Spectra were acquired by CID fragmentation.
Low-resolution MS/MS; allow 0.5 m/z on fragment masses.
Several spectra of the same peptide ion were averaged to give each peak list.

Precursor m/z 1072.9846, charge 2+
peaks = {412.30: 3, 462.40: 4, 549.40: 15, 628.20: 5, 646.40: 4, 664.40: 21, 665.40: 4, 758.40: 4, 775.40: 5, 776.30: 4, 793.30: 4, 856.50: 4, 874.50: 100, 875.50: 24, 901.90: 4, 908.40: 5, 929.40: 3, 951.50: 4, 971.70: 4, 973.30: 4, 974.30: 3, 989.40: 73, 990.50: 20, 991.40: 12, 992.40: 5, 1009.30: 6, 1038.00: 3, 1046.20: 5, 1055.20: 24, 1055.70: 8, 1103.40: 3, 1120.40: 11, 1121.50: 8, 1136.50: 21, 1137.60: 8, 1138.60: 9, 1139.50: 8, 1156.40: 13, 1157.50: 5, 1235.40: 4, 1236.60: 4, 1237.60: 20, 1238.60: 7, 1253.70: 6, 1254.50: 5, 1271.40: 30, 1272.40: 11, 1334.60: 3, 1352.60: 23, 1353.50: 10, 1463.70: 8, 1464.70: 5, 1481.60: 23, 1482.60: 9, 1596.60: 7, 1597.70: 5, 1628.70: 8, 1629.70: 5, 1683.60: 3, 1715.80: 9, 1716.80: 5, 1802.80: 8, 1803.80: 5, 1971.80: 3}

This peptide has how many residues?
19 amino acid residues.

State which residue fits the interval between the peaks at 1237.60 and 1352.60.
Delta = 115.00; match: aspartate (D) (residue mass 115.03).

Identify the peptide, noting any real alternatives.
ENVSSFEDTFDPIDSSVTR (confident)

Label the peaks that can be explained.
462.40 = y4, 549.40 = y5, 664.40 = y6 or b6, 775.40 = b7-H2O, 793.30 = b7, 856.50 = y8-H2O, 874.50 = y8, 875.50 = y8 M+1, 901.90 = y16++, 908.40 = b8, 951.50 = y17++, 989.40 = y9, 990.50 = y9 M+1, 1009.30 = b9, 1136.50 = y10, 1137.60 = y10 M+1, 1156.40 = b10, 1157.50 = b10 M+1, 1237.60 = y11, 1238.60 = y11 M+1, 1271.40 = b11, 1272.40 = b11 M+1, 1334.60 = y12-H2O, 1352.60 = y12, 1353.50 = y12 M+1, 1463.70 = y13-H2O or b13-H2O, 1481.60 = y13 or b13, 1596.60 = b14, 1597.70 = b14 M+1, 1628.70 = y14, 1629.70 = y14 M+1, 1683.60 = b15, 1715.80 = y15, 1716.80 = y15 M+1, 1802.80 = y16, 1803.80 = y16 M+1

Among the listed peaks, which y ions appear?
y4, y5, y8, y9, y10, y11, y12, y14, y15, y16 and y17.

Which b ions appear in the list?
b7, b8, b9, b10, b11, b14 and b15.